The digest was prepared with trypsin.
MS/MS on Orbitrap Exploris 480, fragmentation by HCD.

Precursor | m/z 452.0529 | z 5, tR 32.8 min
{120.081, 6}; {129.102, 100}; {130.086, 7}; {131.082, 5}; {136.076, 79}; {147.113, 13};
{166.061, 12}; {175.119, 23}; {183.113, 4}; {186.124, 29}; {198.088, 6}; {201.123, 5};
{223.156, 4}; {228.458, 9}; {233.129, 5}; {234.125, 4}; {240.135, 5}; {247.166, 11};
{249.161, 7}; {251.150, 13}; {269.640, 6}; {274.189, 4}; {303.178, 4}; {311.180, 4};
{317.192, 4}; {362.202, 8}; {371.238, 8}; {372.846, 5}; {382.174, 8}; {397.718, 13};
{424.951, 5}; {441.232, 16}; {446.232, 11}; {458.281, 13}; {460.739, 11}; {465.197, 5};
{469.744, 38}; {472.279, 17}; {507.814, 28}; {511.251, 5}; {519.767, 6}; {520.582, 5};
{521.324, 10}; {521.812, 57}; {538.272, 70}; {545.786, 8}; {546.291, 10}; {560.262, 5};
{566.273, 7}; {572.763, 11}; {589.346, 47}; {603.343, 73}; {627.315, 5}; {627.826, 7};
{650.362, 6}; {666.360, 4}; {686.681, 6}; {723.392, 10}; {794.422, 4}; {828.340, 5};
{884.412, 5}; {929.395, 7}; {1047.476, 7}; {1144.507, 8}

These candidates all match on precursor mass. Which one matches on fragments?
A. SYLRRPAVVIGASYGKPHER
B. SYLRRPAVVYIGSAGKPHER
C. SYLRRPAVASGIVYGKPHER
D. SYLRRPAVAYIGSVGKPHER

The answer is SYLRRPAVVYIGSAGKPHER, option B.

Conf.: confident, 99%
Fragment assignments: [(175.12, "y1"), (538.27, "y4"), (269.64, "y4 2+"), (666.36, "y5"), (723.39, "y6"), (362.20, "y6 2+"), (794.42, "y7"), (397.72, "y7 2+"), (441.23, "y8 2+"), (469.74, "y9 2+"), (472.28, "b8 2+"), (521.81, "b9 2+"), (603.34, "b10 2+"), (460.74, "y9-H2O 2+"), (186.12, "GK internal"), (136.08, "imm(Y)")]